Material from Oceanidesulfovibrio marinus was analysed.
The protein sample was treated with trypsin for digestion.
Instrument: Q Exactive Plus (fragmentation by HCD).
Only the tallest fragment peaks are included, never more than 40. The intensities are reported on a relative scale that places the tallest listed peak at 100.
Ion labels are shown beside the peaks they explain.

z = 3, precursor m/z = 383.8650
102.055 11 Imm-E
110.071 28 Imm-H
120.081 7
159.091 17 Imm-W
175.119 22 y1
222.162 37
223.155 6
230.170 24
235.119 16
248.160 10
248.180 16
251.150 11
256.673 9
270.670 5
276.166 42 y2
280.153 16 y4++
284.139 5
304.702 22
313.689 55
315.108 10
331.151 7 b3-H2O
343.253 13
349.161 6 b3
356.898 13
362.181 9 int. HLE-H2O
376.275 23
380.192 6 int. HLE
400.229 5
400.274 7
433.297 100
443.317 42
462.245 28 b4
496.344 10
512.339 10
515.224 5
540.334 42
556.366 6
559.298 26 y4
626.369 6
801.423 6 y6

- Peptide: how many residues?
  9 residues in total.

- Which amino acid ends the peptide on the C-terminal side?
  The residue is arginine (R).

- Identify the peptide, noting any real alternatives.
  NPHLEPWTR, 99%

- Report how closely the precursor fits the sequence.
  The expected m/z is 383.8648, making the error +0.4 ppm.

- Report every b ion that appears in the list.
  b3 and b4.

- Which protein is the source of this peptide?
  CTP synthase (pyrG, A0A6P1ZC07), residues 271 to 279.